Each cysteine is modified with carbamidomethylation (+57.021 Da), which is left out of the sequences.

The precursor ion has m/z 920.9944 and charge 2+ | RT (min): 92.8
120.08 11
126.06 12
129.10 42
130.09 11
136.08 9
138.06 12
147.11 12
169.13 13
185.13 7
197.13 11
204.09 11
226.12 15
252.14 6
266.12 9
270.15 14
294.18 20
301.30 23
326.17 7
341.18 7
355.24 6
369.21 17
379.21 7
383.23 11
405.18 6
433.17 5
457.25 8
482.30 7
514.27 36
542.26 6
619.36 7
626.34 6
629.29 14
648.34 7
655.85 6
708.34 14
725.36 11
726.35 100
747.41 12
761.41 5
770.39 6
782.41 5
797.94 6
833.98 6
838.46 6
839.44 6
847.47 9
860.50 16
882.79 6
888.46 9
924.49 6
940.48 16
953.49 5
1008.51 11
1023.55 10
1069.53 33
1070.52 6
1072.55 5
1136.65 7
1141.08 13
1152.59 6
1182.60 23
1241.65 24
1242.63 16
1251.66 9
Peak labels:
Imm-Y: 136.08
a(2): 169.13
b(2): 197.13
b(4): 369.21
b(5): 482.30
b(6): 619.36
b(11)^2+: 626.34
b(7): 747.41
b(14)-NH3^2+: 782.41
b(15)-H2O^2+: 838.46
b(15)^2+: 847.47
b(8): 860.50
b(9): 1023.55
b(10): 1136.65
b(11): 1251.66
Ranking:
#1 VPTAIHQLYLDSNKIE (prob. 0.99)
Modifications: none
Chemical formula: C83H133N21O26
Calculated mass: 1839.9731 Da
Precursor error: +0.6 ppm
Explained intensity: 18%
Bond coverage: 10 of 15
Source protein: Prolargin (PRELP, P51888)
Precursor neutral mass: 1839.974 Da
Peptide ends: one end was not made by the enzyme

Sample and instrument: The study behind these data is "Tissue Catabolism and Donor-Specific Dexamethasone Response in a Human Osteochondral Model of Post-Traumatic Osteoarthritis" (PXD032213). Species of origin: Homo sapiens. Conditions of this sample: material: articular cartilage; clinical group: normal (Collins grade 0-1); treatment: no treatment; time: 21 days culture; medium: low-glucose phenol red-free DMEM. Peptides were produced with trypsin as the protease. The fragmentation method was HCD, and the measurements were made on Q Exactive HF-X.